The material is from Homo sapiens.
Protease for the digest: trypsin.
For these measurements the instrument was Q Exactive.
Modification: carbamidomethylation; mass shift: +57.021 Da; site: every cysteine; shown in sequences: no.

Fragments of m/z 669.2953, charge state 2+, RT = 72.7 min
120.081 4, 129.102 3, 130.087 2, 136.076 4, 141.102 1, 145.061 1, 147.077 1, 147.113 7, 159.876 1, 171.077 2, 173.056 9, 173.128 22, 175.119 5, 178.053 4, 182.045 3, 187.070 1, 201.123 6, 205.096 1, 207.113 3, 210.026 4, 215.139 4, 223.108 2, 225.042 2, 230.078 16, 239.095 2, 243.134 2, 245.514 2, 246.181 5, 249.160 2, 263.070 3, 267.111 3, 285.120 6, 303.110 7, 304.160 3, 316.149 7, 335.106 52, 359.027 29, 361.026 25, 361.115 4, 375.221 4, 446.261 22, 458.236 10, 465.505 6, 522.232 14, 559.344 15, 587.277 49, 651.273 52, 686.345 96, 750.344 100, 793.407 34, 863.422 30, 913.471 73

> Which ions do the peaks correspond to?
| m/z | ion |
|---|---|
| 750.34 | y6 |
| 686.35 | y6-CH4SO |
| 913.47 | y8-CH4SO |
| 651.27 | y5 |
| 587.28 | y5-CH4SO |
| 863.42 | y7 |
| 230.08 | b2 |
| 522.23 | y4 |
| 458.24 | y4-CH4SO |
| 173.06 | b1 |
| 303.11 | internal GMN |
| 175.12 | y1 |
| 361.12 | b3 |
| 304.16 | y2 |
| 145.06 | a1 |

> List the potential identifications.
[+43.0058]-EGMNIVEAM[+15.9949]ER
Probability correct: 0.90

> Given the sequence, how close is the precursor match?
Calculated m/z 669.2948 implies an error of +0.7 ppm.

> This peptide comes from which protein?
Peptidyl-prolyl cis-trans isomerase A (PPIA, P62937), residues 134 to 144.